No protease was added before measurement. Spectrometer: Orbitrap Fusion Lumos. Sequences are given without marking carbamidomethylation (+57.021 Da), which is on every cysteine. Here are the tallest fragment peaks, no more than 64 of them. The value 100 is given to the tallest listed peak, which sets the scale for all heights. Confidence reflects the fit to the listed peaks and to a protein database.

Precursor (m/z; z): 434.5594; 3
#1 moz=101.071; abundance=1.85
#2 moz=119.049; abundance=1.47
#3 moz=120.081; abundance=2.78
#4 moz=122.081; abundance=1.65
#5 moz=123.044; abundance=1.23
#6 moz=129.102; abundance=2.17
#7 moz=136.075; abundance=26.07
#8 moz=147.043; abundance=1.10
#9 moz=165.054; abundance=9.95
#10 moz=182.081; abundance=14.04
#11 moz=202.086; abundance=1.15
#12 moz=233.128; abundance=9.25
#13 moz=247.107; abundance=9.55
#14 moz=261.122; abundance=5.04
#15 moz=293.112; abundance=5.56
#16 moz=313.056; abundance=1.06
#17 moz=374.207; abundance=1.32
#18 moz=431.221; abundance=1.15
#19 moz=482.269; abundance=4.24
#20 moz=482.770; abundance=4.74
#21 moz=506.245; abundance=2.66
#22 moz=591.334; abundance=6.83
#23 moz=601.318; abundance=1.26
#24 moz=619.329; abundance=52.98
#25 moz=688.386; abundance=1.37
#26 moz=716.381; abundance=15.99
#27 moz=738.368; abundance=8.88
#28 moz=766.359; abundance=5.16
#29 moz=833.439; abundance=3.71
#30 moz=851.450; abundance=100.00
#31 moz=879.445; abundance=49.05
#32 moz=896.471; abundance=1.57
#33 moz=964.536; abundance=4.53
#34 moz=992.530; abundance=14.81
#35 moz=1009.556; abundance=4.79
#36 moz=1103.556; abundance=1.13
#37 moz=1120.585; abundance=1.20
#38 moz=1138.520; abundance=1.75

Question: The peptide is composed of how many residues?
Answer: The peptide has 10 residues.

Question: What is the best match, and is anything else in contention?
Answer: IPRDHPYIQY (almost certain, 99%)

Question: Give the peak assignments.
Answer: 101.071 immonium Q; 136.075 immonium Y; 182.081 y1; 233.128 b4-NH3^2; 261.122 internal PY; 293.112 y2-NH3; 374.207 internal PYI; 431.221 b7-H2O^2; 482.269 b4; 506.245 internal PRDH; 591.334 a5; 601.318 b5-H2O; 619.329 b5; 688.386 a6; 716.381 b6; 766.359 internal PRDHPY; 851.450 a7; 879.445 b7; 964.536 a8; 992.530 b8; 1103.556 b9-NH3; 1120.585 b9

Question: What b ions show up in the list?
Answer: b4, b5, b6, b7, b8 and b9.

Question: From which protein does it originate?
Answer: Symplekin (SYMPK, Q92797, Homo sapiens), residues 216 to 225.

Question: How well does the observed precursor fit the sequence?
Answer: m/z (calc) = 434.5594; error = 0.0 ppm.